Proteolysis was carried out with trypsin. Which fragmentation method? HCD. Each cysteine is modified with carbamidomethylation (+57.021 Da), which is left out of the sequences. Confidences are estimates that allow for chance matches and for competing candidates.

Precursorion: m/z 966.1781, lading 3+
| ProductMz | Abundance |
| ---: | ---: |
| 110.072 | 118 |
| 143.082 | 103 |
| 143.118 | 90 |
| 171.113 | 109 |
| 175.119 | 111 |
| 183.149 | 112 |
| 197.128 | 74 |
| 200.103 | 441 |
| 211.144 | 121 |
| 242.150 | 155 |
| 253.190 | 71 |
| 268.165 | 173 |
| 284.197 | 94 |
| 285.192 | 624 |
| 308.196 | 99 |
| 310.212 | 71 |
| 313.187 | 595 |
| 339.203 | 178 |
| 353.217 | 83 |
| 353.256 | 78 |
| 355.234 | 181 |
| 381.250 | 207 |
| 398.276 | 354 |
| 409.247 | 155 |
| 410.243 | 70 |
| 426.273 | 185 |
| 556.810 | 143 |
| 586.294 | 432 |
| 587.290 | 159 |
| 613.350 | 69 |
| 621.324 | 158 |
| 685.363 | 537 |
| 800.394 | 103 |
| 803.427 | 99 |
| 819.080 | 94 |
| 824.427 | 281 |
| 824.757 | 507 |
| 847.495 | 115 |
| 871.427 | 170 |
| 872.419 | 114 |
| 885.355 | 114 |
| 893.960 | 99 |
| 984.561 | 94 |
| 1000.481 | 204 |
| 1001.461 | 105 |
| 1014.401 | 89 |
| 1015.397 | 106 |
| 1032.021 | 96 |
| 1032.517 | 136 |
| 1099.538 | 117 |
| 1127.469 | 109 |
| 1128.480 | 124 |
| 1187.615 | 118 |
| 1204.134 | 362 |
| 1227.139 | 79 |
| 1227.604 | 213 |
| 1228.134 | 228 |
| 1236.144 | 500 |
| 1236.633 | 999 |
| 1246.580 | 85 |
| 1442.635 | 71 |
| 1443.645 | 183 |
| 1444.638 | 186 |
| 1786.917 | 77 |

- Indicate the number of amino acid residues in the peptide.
  27 residues.

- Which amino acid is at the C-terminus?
  That is arginine (R).

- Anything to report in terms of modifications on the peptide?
  Yes, record oxidation on M17.

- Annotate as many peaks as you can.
  175.119 y(1), 586.294 y(5), 685.363 y(6), 800.394 y(7), 871.427 y(8), 1000.481 y(9), 1099.538 y(10), 1246.580 y(11), 1032.021 y(18)++, 1187.615 y(21)++, 1236.144 y(22)++, 143.082 b(2), 200.103 b(3), 313.187 b(4), 426.273 b(5), 1204.134 y(22)-CH4SO++, 1227.139 y(22)-H2O++, 1227.604 y(22)-NH3++, 285.192 a(4), 398.276 a(5), 242.150 internal AGL, 284.197 internal GLL, 308.196 internal LPP, 355.234 internal AGLL, 381.250 internal GLLP, 409.247 internal PPLT, 621.324 internal PPLTPD, 110.072 H immonium, 1032.517 y(18)++ isotope

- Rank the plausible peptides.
  AAGLLPPLTPDLLHQLM(ox)VEADVPGQER, almost certain

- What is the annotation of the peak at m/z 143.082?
  m/z 143.082: b(2), the first 2 residues (AA), charge 1+.